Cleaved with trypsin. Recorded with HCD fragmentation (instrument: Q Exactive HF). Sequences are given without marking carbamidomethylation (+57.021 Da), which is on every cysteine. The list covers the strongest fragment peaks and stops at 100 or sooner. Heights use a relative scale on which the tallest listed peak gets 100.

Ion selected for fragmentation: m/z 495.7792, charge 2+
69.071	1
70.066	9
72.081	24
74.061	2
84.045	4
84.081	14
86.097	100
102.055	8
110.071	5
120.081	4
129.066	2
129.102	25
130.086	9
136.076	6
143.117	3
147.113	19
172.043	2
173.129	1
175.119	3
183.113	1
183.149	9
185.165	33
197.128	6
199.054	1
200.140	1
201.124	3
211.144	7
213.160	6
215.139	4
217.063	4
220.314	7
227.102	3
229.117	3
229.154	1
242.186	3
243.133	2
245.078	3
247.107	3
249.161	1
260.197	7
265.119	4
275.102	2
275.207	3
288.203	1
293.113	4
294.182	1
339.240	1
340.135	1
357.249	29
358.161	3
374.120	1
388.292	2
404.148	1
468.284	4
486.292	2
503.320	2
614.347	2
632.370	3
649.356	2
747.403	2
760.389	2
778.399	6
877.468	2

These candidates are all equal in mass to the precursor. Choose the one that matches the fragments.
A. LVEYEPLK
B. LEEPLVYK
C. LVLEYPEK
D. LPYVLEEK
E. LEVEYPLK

The answer is A. Matched b and y ions per candidate: 8 for A, 3 for B, 4 for C, 3 for D and 6 for E.

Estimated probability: 0.99
Peak labels:
147.113 → y1
260.197 → y2
357.249 → y3
486.292 → y4
649.356 → y5
778.399 → y6
877.468 → y7
213.160 → b2
129.102 → y1-H2O
130.086 → y1-NH3
242.186 → y2-H2O
339.240 → y3-H2O
468.284 → y4-H2O
760.389 → y6-H2O
185.165 → a2
183.149 → PL-CO internal
201.124 → VE-CO internal
211.144 → PL internal
227.102 → EP internal
229.117 → VE internal
265.119 → EY-CO internal
275.102 → EY-H2O internal
293.113 → EY internal
70.066 → Imm-P
72.081 → Imm-V
84.045 → Imm-E-H2O
84.081 → Imm-K-NH3
86.097 → Imm-L/I
102.055 → Imm-E
136.076 → Imm-Y